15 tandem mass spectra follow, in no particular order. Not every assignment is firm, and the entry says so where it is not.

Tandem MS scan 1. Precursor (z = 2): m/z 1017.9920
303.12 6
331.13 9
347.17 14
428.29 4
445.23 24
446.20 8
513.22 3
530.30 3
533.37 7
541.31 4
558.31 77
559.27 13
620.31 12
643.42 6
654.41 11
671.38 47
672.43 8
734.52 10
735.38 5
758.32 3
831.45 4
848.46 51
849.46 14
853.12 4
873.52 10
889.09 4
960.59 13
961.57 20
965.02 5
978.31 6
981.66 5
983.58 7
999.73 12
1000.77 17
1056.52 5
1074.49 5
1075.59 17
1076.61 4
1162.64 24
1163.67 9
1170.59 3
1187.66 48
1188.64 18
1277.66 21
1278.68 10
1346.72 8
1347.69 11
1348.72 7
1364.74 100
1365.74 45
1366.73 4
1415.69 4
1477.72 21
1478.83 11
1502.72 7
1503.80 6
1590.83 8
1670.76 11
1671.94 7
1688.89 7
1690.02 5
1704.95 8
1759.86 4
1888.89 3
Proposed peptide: (+57.02)-C(+57.02)LNLISDSNINNSSVAEK, probability 75%; something else, probability 25%
Measured neutral mass: 2033.969 Da
Ion assignments:
y3+	347.17
y5+	533.37
y6+	620.31
y7+	734.52
y8+	848.46
y9+	961.57
y10+	1075.59
y11+	1162.64
y12+	1277.66
y13+	1364.74
y14+	1477.72
y15+	1590.83
y16+	1704.95
y16++	853.12
b2+	331.13
b3+	445.23
b4+	558.31
b5+	671.38
b6+	758.32
b7+	873.52
b8+	960.59
b9+	1074.49
b10+	1187.66
b12+	1415.69
b13+	1502.72
b15+	1688.89
b16+	1759.86
b17+	1888.89
y8-NH3+	831.45
y13-H2O+	1346.72
y13-NH3+	1347.69
b4-NH3+	541.31
b5-NH3+	654.41
b9-H2O+	1056.52
b10-NH3+	1170.59
b15-H2O+	1670.76
a2+	303.12
a4+	530.30
a5+	643.42
b4+ isotope	559.27
b5+ isotope	672.43
y7+ isotope	735.38
y8+ isotope	849.46
y10+ isotope	1076.61
y11+ isotope	1163.67
b10+ isotope	1188.64
y12+ isotope	1278.68
y13-NH3+ isotope	1348.72
y13+ isotope	1365.74
y14+ isotope	1478.83
b13+ isotope	1503.80
b15+ isotope	1690.02

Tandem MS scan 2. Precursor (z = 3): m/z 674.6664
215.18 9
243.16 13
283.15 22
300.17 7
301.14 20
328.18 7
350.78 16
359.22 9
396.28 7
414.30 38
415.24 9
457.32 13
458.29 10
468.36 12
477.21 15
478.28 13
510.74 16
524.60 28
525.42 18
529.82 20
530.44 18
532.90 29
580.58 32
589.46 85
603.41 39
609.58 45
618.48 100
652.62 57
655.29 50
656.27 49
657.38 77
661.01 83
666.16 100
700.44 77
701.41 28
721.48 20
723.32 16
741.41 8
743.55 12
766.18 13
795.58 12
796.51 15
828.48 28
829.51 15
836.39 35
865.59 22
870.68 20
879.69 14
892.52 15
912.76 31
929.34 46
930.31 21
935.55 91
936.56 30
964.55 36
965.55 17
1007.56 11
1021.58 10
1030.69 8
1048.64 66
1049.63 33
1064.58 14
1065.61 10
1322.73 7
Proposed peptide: FESQYPIVTEQPS(+27.99)AEIR, probability 80%; something else, probability 20%
Measured neutral mass: 2020.977 Da
Ion assignments:
y5+	603.41
y6+	700.44
y6++	350.78
y7+	828.48
y9++	529.82
y13++	766.18
b5+	655.29
b5++	328.18
b7+	865.59
b8+	964.55
b11+	1322.73
y6+ isotope	701.41
y7+ isotope	829.51
b8+ isotope	965.55

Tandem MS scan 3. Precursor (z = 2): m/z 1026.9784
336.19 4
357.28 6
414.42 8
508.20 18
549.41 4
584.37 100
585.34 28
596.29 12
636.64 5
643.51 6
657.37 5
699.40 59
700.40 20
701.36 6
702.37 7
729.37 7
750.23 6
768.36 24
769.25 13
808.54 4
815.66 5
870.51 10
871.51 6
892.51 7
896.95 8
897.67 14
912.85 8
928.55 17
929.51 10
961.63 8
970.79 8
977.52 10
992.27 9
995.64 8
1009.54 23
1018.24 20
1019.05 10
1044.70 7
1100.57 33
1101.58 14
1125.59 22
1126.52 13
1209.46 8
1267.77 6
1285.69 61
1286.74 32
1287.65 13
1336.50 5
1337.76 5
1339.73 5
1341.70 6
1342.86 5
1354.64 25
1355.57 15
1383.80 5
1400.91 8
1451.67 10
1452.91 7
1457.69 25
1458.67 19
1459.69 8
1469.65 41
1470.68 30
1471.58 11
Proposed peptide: FLYGDGN(+0.98)GKGDNDN(+0.98)GLGPLK, probability 99%
Calculated monoisotopic mass: 2051.9436 Da; Share of listed intensity explained: 73%; Measured neutral mass: 2051.942 Da
Ion assignments:
y3+	357.28
y4+	414.42
y6+	584.37
y7+	699.40
y9+	928.55
y11+	1100.57
y13+	1285.69
y13++	643.51
y15+	1457.69
y15++	729.37
y17++	815.66
y18++	896.95
b5+	596.29
b7+	768.36
b11+	1125.59
b13+	1354.64
b14+	1469.65
y13-H2O+	1267.77
y14-NH3+	1383.80
b7-H2O+	750.23
b13-H2O+	1336.50
b14-H2O+	1451.67
precursor-H2O++	1018.24
y6+ isotope	585.34
y7+ isotope	700.40
b7+ isotope	769.25
y9+ isotope	929.51
y11+ isotope	1101.58
b11+ isotope	1126.52
y13+ isotope	1286.74
b13+ isotope	1355.57
y15+ isotope	1458.67
b14+ isotope	1470.68

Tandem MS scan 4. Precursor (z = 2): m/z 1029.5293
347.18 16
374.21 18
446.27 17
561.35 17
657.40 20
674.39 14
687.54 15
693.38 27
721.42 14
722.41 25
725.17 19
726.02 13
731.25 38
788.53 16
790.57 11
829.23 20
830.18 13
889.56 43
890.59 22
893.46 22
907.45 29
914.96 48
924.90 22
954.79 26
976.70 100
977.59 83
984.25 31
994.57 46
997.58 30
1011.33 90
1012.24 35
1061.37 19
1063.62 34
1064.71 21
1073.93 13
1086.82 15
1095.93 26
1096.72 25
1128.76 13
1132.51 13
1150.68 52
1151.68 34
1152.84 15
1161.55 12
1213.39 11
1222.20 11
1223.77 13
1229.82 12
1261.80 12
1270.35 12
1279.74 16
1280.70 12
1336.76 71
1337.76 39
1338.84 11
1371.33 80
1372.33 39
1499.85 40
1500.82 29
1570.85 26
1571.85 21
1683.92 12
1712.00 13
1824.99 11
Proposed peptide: IM(+15.99)LLAYGESSSTNLDVISK isolated at M+1, probability 99%
Calculated monoisotopic mass: 2056.0398 Da; Share of listed intensity explained: 48%; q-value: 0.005; Measured neutral mass: 2057.044 Da (M+1 peak)
Ion assignments:
y3+	347.18
y4+	446.27
y5+	561.35
y6+	674.39
y7+	788.53
y8+	889.56
y9+	976.70
y10+	1063.62
y11+	1150.68
y12+	1279.74
y13+	1336.76
y14+	1499.85
y15+	1570.85
y16+	1683.92
b3+	374.21
b6+	721.42
b8+	907.45
b9+	994.57
y6-NH3+	657.40
y12-H2O+	1261.80
a6+	693.38
y8+ isotope	890.59
y10+ isotope	1064.71
y11+ isotope	1151.68
y12+ isotope	1280.70
y13+ isotope	1337.76
y14+ isotope	1500.82
y15+ isotope	1571.85

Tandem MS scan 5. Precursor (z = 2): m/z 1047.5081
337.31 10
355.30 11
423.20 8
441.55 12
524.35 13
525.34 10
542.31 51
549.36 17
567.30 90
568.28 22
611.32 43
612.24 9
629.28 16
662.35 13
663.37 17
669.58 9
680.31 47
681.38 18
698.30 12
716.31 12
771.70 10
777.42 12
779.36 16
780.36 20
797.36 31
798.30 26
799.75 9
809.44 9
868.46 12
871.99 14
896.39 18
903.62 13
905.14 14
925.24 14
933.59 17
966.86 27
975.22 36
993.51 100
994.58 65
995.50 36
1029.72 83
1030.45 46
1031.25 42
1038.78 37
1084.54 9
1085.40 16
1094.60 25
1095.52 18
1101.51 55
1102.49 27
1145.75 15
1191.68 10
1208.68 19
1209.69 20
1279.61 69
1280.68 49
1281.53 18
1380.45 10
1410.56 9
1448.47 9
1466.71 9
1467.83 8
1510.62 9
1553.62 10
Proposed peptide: (+27.99)-QLGNTSSVANTPSEIPDAHK, probability 85%; something else, probability 15%
Calculated monoisotopic mass: 2093.0025 Da; Share of listed intensity explained: 60%; Measured neutral mass: 2093.002 Da
Ion assignments:
y3+	355.30
y5+	567.30
y6+	680.31
y7+	809.44
y8+	896.39
y9+	993.51
y10+	1094.60
y11+	1208.68
y12+	1279.61
b5+	542.31
b6+	629.28
b7+	716.31
b11+	1101.51
y5-H2O+	549.36
y6-H2O+	662.35
y6-NH3+	663.37
b4-H2O+	423.20
b5-H2O+	524.35
b6-H2O+	611.32
b7-H2O+	698.30
b8-H2O+	797.36
b9-H2O+	868.46
b11-NH3+	1084.54
b15-NH3+	1510.62
precursor-H2O++	1038.78
y5+ isotope	568.28
y6+ isotope	681.38
y9+ isotope	994.58
y10+ isotope	1095.52
b11+ isotope	1102.49
y12+ isotope	1280.68

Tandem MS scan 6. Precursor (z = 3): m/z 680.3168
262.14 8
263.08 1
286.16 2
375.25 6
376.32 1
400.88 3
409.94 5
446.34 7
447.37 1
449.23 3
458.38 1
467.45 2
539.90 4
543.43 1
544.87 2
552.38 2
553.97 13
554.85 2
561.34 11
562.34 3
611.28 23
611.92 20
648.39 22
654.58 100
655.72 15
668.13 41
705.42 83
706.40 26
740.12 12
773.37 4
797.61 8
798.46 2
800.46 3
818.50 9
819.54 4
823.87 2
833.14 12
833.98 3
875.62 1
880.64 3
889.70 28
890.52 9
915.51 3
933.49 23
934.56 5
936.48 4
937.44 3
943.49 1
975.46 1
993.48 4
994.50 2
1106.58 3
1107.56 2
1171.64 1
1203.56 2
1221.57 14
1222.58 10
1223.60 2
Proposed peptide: unidentified
Measured neutral mass: 2037.929 Da

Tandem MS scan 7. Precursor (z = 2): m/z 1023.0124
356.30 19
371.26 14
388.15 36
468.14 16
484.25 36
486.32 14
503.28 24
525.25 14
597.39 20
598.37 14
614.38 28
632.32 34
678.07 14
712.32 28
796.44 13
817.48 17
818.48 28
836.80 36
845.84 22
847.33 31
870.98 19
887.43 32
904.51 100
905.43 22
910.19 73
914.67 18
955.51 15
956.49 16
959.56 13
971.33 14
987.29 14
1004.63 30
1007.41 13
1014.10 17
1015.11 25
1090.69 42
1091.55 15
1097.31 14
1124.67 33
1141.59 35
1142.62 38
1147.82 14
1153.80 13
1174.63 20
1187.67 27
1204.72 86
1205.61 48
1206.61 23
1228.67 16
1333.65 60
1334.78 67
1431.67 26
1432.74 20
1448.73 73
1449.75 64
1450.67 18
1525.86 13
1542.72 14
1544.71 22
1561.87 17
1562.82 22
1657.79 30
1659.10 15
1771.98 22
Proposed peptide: ILEQIDENWSK(+57.02)EDLQK, probability 45%; ILEQIDENWSKE(+57.02)DLQK, probability 40%
These differ only in where the modification sits.
Measured neutral mass: 2044.010 Da
Ion assignments for the first candidate:
y3+	388.15
y4+	503.28
y5+	632.32
y6+	817.48
y7+	904.51
y8+	1090.69
y9+	1204.72
y10+	1333.65
y11+	1448.73
y12+	1561.87
y14++	910.19
b3+	356.30
b4+	484.25
b5+	597.39
b6+	712.32
b8+	955.51
b9+	1141.59
b10+	1228.67
b12+	1542.72
b13+	1657.79
y3-NH3+	371.26
y4-NH3+	486.32
y5-H2O+	614.38
y7-NH3+	887.43
y9-NH3+	1187.67
y11-NH3+	1431.67
y12-NH3+	1544.71
precursor-H2O++	1014.10
y7+ isotope	905.43
y8+ isotope	1091.55
y9+ isotope	1205.61
y11-NH3+ isotope	1432.74
y11+ isotope	1449.75

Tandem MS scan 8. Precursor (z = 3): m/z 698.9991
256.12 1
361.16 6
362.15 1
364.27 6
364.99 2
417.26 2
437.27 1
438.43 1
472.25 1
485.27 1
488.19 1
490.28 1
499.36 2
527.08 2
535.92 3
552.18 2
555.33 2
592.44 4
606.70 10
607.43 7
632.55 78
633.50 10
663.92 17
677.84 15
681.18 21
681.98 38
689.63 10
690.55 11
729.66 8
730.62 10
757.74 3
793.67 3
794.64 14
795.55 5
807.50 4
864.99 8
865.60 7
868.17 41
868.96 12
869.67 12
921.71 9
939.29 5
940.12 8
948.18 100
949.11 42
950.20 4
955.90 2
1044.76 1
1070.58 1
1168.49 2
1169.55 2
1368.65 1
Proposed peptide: SIC(+57.02)FEN(+0.98)C(+57.02)LNNDPEILKK, probability 80%; something else, probability 20%
Measured neutral mass: 2093.975 Da
Ion assignments:
y6++	364.27
y9+	1070.58
y9++	535.92
y10++	592.44
y12++	729.66
y13++	794.64
y14++	868.17
y15++	948.18
y15+++	632.55
b3+	361.16
b3+ isotope	362.15

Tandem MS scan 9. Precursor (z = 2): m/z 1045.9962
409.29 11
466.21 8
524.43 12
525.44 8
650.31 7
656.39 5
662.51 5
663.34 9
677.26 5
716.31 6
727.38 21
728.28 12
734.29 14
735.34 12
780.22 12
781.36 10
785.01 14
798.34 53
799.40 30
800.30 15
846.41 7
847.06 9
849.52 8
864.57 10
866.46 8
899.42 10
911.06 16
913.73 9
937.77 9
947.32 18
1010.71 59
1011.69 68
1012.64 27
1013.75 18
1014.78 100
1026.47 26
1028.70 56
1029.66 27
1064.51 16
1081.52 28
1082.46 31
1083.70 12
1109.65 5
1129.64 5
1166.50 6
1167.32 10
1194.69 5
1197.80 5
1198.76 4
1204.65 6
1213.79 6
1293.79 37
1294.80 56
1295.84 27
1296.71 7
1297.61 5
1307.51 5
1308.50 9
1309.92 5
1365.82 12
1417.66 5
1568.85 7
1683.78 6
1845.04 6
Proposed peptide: (+27.99)-NEHGM(+15.99)NAPSVPEFIYLTK, probability 75%; something else, probability 25%
Measured neutral mass: 2089.978 Da
Ion assignments:
y4+	524.43
y8+	1010.71
y9+	1109.65
y11+	1293.79
b3+	409.29
b4+	466.21
b6+	727.38
b7+	798.34
b10+	1081.52
b12+	1307.51
b7-H2O+	780.22
b10-NH3+	1064.51
y7+ or b16-H2O++	913.73
b6+ isotope	728.28
b7+ isotope	799.40

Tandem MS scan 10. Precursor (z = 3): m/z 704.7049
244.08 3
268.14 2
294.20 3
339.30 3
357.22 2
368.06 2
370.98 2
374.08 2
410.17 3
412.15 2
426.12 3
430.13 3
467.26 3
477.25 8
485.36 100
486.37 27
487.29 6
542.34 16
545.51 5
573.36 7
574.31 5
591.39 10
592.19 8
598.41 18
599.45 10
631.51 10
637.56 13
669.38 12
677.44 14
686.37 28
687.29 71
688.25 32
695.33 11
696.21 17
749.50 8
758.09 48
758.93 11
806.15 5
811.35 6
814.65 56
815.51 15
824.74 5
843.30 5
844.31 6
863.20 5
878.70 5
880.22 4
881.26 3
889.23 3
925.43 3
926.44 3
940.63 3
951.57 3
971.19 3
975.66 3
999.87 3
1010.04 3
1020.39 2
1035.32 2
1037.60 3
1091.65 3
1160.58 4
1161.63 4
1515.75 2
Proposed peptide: no peptide assigned
Measured neutral mass: 2111.093 Da

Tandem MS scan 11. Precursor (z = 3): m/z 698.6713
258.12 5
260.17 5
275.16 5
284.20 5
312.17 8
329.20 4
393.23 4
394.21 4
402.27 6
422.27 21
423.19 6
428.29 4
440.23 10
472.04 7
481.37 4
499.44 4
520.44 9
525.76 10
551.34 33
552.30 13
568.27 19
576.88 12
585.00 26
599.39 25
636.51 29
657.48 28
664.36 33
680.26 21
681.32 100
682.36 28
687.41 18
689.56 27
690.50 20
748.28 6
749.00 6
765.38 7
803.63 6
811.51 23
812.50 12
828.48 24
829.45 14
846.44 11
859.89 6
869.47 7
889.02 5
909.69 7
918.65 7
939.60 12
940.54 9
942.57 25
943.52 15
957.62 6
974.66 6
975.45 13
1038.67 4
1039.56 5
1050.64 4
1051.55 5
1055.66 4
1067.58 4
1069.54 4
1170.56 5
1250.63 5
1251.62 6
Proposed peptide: KSIC(+57.02)FENC(+57.02)LNNDPEILK, probability 99%
Calculated monoisotopic mass: 2092.9922 Da; Share of listed intensity explained: 29%; Measured neutral mass: 2092.992 Da
Ion assignments:
y2+	260.17
y5+	599.39
y7+	828.48
y8+	942.57
y8++	472.04
y9+	1055.66
y13++	803.63
b3+	329.20
b5+	636.51
b6+	765.38
b7++	440.23
b8+	1039.56
b8++	520.44
b9++	576.88
y7-NH3+	811.51
b3-NH3+	312.17
y7-NH3+ isotope	812.50
y7+ isotope	829.45
y8+ isotope	943.52

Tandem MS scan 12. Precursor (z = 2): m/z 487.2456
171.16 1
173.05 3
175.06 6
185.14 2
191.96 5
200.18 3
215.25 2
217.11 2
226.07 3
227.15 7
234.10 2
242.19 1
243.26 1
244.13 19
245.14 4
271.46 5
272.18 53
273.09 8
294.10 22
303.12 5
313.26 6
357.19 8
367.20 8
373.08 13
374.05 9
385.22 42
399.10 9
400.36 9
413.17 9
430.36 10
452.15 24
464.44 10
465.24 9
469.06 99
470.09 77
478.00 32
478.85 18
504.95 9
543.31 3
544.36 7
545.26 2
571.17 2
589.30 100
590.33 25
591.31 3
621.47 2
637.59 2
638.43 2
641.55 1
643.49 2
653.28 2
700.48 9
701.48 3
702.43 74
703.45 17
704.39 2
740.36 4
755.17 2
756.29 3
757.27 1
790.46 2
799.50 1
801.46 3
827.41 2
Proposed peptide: N(+0.98)GVIPEESK, probability 95%
Calculated monoisotopic mass: 972.4764 Da; Share of listed intensity explained: 46%; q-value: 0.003; Measured neutral mass: 972.477 Da
Ion assignments:
y2+	234.10
y5+	589.30
y6+	702.43
y7+	801.46
b2+	173.05
b3+	272.18
b4+	385.22
b7+	740.36
b8+	827.41
y2-NH3+	217.11
b4-H2O+	367.20
a3+	244.13
precursor-H2O++	478.00
y5+ isotope	590.33
y6+ isotope	703.45

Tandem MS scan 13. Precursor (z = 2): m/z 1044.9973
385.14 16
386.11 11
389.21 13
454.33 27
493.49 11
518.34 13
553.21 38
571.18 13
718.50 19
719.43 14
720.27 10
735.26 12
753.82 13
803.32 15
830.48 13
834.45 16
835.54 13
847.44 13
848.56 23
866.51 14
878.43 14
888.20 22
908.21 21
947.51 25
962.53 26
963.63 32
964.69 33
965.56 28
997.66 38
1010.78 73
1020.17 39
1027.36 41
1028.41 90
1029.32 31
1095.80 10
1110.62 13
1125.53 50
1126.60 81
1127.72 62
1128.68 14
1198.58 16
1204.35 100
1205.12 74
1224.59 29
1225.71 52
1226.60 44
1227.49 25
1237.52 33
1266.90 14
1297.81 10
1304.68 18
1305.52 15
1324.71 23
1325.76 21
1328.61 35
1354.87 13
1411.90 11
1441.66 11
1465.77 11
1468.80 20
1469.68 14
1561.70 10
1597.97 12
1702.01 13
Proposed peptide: no confident match
Measured neutral mass: 2087.980 Da

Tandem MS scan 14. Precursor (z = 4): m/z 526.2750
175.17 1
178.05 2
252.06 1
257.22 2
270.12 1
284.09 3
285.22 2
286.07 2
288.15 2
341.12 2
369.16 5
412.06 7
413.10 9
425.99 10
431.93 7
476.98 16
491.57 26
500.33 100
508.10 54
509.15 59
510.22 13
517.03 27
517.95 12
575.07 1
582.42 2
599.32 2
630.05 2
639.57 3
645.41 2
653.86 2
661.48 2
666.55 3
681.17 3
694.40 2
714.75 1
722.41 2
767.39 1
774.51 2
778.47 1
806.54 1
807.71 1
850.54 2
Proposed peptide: (+57.02)-QNSIPEVKFPQELSDVSK, probability 35%; something else, probability 65%
Measured neutral mass: 2101.071 Da
Ion assignments:
y11++	639.57
b4+	500.33
b7++	413.10
b3-H2O+	369.16

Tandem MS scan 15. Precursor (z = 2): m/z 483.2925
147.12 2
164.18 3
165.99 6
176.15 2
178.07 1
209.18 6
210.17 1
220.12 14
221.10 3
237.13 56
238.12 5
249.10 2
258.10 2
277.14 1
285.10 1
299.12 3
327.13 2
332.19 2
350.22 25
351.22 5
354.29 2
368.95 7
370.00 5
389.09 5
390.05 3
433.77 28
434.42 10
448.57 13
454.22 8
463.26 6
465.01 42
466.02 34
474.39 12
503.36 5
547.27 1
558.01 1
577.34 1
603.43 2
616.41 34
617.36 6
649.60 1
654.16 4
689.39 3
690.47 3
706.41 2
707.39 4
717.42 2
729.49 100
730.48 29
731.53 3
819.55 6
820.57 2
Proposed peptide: HVIILQN(+0.98)K, probability 85%; HVIILQ(+0.98)NK, probability 10%
These differ only in where the modification sits.
Calculated monoisotopic mass: 964.5706 Da; Share of listed intensity explained: 59%; Measured neutral mass: 964.570 Da
Ion assignments for the first candidate:
y1+	147.12
y4+	503.36
y5+	616.41
y6+	729.49
b2+	237.13
b3+	350.22
b4+	463.26
b7+	819.55
b2-NH3+	220.12
b3-H2O+	332.19
a2+	209.18
precursor-H2O++	474.39
b3+ isotope	351.22
y5+ isotope	617.36
y6+ isotope	730.48
b7+ isotope	820.57

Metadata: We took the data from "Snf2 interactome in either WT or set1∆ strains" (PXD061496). Sample origin: Saccharomyces cerevisiae. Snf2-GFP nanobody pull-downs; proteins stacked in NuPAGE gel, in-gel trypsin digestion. The proteins had been digested by trypsin. The mass spectrometer used for acquisition was Orbitrap Fusion. Fragment tolerance: 0.5 m/z.